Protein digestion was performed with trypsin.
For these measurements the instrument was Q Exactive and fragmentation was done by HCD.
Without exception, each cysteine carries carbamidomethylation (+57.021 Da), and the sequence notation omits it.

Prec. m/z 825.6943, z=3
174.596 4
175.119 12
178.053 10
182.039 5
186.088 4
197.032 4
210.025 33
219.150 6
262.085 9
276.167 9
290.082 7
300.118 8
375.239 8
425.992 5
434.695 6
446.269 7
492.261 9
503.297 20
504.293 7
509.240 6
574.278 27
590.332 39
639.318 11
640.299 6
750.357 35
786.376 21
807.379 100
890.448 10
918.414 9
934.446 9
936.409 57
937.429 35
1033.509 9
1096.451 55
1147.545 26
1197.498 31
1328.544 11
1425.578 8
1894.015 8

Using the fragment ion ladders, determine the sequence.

With a charge of 3+, the precursor at m/z 825.6943 amounts to 2474.061 Da as a neutral molecule.

y ions: C-terminus first, starting mass water plus a proton (19.018):
y1 175.119: +156.101 = R
y2 276.167: +101.048 = T
y3 375.239: +99.072 = V
y4 446.269: +71.030 = A
y5 503.297: +57.028 = G
y6 590.332: +87.035 = S
y7 750.357: +160.025 = C(+57.02)
y8 807.379: +57.022 = G
y9 936.409: +129.030 = E
y10 1096.451: +160.042 = C(+57.02)
y11 1197.498: +101.047 = T
y12 1328.544: +131.046 = M
Gap from the last y ion to MH+: 1146.52 = a gap, not read here

b ladder, read from the N-terminal end, beginning with a proton (1.007):
b(n) 639.318: +638.311 = a gap, not read here
b(n) 786.376: +147.058 = F
b(n) 1147.545: +361.169 = a gap, not read here

These steps get as far as (638.311 Da)F(361.169 Da)MTCEGCSGAVTR, leaving the gaps open.

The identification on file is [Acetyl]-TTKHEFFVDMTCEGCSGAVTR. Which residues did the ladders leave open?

638.311 Da is [Acetyl]-TTKHE, whose residues add up to 638.302.
361.169 Da is FVD, whose residues add up to 361.164.
The peptide's calculated mass is 2474.066 Da.

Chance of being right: 98%
Labelled peaks: y1 at 175.12, TC internal at 262.09, y2 at 276.17, CE internal at 290.08, y3 at 375.24, y4 at 446.27, b4-H2O at 492.26, y5 at 503.30, FFVD internal at 509.24, b9 2+ at 574.28, y6 at 590.33, b5 at 639.32, y7 at 750.36, b6 at 786.38, y8 at 807.38, y9-H2O at 918.41, y9 at 936.41, y10 at 1096.45, b9 at 1147.55, y11 at 1197.50, y12 at 1328.54, y13-H2O at 1425.58